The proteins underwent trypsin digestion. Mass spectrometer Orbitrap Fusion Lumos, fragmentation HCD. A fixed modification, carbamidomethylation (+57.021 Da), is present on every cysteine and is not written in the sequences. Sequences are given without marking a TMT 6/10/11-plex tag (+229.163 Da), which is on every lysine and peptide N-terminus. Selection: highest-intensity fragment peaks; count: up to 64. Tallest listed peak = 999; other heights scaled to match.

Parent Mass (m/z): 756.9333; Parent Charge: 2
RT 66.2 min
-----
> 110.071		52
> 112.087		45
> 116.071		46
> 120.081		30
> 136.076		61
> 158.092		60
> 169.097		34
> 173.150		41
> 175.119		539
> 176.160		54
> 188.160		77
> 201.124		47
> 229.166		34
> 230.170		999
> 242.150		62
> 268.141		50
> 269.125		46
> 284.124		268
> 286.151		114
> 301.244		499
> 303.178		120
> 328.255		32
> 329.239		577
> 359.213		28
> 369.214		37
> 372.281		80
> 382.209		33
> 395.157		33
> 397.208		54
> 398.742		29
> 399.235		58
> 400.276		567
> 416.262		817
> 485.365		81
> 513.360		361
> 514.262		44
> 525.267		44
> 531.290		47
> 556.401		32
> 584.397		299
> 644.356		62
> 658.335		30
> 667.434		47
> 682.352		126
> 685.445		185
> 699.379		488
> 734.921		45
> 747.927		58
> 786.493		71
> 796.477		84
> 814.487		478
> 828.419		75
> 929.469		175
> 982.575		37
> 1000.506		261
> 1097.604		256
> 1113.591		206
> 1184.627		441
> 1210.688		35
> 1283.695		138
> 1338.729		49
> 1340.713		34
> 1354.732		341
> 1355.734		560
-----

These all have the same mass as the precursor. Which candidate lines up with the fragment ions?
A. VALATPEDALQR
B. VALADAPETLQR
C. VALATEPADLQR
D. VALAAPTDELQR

VALATEPADLQR (C).

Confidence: 99%
Ion assignments:
- 112.087: imm. R-NH3
- 158.092: y1-NH3
- 169.097: int. PA
- 175.119: y1
- 230.170: cleaved tag
- 242.150: int. LQ
- 284.124: int. PAD
- 286.151: y2-NH3
- 301.244: a1
- 303.178: y2
- 329.239: b1
- 372.281: a2
- 397.208: int. PADL
- 399.235: y3-NH3
- 400.276: b2
- 416.262: y3
- 485.365: a3
- 513.360: b3
- 514.262: y4-NH3
- 525.267: int. PADLQ
- 531.290: y4
- 556.401: a4
- 584.397: b4
- 667.434: b5-H2O
- 682.352: y6-NH3
- 685.445: b5
- 699.379: y6
- 747.927: precursor-H2O(2+)
- 786.493: a6
- 796.477: b6-H2O
- 814.487: b6
- 828.419: y7
- 929.469: y8
- 982.575: b8
- 1000.506: y9
- 1097.604: b9
- 1113.591: y10
- 1184.627: y11
- 1210.688: b10